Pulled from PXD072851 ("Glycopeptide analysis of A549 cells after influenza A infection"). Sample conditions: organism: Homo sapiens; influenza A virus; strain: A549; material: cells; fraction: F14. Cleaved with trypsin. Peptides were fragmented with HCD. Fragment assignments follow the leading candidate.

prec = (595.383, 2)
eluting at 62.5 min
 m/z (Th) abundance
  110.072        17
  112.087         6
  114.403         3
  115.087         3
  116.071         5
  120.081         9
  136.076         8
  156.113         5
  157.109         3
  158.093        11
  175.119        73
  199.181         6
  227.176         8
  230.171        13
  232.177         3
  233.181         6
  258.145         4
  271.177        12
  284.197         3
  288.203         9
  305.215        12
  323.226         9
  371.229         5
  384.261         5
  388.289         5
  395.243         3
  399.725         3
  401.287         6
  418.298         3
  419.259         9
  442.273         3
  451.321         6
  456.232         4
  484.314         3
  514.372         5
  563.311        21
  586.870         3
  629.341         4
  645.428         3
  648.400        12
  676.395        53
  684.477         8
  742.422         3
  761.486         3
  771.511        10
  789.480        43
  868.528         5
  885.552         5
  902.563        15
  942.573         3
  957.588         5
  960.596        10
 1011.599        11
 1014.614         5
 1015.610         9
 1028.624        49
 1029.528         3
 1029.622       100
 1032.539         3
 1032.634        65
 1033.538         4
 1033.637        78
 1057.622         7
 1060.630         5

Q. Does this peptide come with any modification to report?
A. Yep: a TMTpro tag on the N-terminus.

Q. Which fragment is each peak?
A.
175.119,y(1) +R
288.203,y(2) +L
401.287,y(3) +I
514.372,y(4) +I
684.477,y(6) +GI
771.511,y(7) +S
419.259,b(1) +[TMTpro]-N
563.311,b(3) +SG
676.395,b(4) +I
789.480,b(5) +I
902.563,b(6) +I
157.109,y(1)-H2O
158.093,y(1)-NH3
271.177,y(2)-NH3
384.261,y(3)-NH3
648.400,a(4)
761.486,a(5)
586.870,prec-NH3++
258.145,internal SGI
284.197,internal GII
371.229,internal SGII
112.087,R-NH3 immonium
305.215,tag ion

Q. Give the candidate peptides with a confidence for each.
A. {"[TMTpro]-NSGIIILR": "secure"}

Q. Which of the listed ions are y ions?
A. y1, y2, y3, y4, y6 and y7.